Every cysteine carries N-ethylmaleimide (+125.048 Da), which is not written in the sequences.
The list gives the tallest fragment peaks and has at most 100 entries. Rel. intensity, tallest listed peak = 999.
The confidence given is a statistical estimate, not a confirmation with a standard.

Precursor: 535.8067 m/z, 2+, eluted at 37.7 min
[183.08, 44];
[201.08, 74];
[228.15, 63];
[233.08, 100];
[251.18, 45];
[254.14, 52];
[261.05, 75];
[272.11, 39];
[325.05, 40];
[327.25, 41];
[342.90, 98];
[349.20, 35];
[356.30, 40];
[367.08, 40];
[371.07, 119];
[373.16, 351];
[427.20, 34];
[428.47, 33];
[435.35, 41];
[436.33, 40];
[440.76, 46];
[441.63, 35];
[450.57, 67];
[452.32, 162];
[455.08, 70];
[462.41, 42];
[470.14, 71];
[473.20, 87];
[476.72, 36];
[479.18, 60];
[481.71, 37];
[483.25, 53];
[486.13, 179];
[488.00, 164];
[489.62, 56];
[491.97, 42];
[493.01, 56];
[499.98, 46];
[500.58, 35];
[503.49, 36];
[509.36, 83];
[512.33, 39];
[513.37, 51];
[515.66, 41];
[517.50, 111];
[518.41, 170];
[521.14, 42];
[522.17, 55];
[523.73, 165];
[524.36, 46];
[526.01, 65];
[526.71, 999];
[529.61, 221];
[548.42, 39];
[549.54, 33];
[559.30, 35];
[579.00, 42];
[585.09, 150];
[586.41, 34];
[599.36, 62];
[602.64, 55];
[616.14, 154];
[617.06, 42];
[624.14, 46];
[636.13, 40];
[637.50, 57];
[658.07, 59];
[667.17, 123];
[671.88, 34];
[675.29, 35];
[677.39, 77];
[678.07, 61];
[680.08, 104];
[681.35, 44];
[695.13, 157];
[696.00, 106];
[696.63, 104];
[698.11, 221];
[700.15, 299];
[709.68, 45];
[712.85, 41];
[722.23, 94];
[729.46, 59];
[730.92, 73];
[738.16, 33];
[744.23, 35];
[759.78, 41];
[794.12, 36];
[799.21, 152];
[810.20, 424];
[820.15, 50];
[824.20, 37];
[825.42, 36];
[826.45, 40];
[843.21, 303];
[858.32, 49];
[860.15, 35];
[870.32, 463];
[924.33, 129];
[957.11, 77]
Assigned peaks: y3 +PEK (373.16), y6 +DVI (700.15), y7 +V (799.21), y8 +A (870.32), b2 +VT (201.08), b3 +A (272.11), b4 +V (371.07), b7 +DVI (698.11), b9 +PE (924.33), y4 or b5 (486.13), b6 or y5 (585.09), prec-H2O²⁺ (526.71)
Shortlist:
1) VTAVDVIPEK - 0.99
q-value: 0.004
Residues the ladder does not order: V1-T2, D5-I7, P8-E9

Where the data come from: Enzymatic digestion was performed using trypsin. Instrument and fragmentation method: Orbitrap Fusion Lumos, CID. Expect fragment mass errors of up to 0.5 m/z.